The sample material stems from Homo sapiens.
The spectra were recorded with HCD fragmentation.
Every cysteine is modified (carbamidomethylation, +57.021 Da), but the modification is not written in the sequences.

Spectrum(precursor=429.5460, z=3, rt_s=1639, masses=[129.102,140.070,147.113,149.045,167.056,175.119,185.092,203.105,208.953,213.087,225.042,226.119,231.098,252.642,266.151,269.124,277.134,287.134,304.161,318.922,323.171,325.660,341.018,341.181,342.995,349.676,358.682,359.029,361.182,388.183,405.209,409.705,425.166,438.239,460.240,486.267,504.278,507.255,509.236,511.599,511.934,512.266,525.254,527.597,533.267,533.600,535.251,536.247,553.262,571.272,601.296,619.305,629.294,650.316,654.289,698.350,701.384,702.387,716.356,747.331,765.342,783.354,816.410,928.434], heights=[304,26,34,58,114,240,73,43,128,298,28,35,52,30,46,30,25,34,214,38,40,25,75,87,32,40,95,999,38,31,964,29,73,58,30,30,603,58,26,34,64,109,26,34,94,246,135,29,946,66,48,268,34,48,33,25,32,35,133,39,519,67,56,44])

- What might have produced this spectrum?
  ETKPDPDVTER
Conf.: confident

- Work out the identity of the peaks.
  y1 at 175.119, y3++ at 203.105, b2-H2O at 213.087, b2 at 231.098, y4++ at 252.642, b5-H2O++ at 277.134, y2-NH3 at 287.134, y2 at 304.161, b6-H2O++ at 325.660, b3-H2O at 341.181, y6-H2O++ at 349.676, y6++ at 358.682, y3-NH3 at 388.183, y3 at 405.209, int(PDPD) at 425.166, b4-H2O at 438.239, y4-H2O at 486.267, y4 at 504.278, b5-H2O at 553.262, b5 at 571.272, y5-H2O at 601.296, y5 at 619.305, b6-H2O at 650.316, y6-H2O at 698.350, y6 at 716.356, b7-H2O at 765.342, b7 at 783.354, y8 at 928.434